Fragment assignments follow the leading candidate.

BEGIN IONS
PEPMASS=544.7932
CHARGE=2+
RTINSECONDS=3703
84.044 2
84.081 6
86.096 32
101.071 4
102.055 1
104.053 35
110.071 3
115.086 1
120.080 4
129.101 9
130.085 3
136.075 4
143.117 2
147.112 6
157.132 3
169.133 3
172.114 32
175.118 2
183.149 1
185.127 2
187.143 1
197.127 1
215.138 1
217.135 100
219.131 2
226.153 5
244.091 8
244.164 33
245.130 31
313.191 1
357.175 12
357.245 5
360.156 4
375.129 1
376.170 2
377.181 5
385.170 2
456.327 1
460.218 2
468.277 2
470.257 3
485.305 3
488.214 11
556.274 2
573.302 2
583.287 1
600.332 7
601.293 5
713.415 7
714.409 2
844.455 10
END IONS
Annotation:
147.112 → y1
244.164 → y2
357.245 → y3
485.305 → y4
600.332 → y5
713.415 → y6
844.455 → y7
245.130 → b2
376.170 → b3
129.101 → y1-H2O
130.085 → y1-NH3
226.153 → y2-H2O
468.277 → y4-NH3
217.135 → a2
244.091 → internal DQ
357.175 → internal IDQ
360.156 → internal MID
470.257 → internal IDQL
488.214 → internal MIDQ
84.044 → imm. Q-NH3
84.081 → imm. K-NH3
86.096 → imm. L/I
101.071 → imm. Q
104.053 → imm. M
Candidates: {"MIMIDQLPK": "very high, 99%"}
Formula: C48H85N11O13S2
Calculated monoisotopic mass: 1087.5770 Da
Intensity explained: 79%
Bond coverage: 7 of 8
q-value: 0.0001
Source protein: 2-oxoglutarate:ferredoxin oxidoreductase, epsilon subunit (forE, A0A0K2G817)
Protein positions: 75-83
Observed mass: 1087.572 Da
Residues the ladder does not order: M1-I2

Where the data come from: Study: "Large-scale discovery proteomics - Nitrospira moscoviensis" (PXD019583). Sampled organism(s): Nitrospira moscoviensis. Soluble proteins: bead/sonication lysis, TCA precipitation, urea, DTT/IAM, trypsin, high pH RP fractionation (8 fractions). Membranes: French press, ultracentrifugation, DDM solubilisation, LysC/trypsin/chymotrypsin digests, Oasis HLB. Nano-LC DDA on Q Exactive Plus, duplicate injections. Recorded for this sample: run type: fraction series; strain: M-1; genome: NZ_CP011801.1; material: cells; medium: NOB mineral salts medium with nitrite; setting: membrane bioreactor, steady state; extract: soluble protein fraction, high pH reversed-phase fractionated; fraction: high pH fraction 4. Proteins were subjected to digestion with trypsin.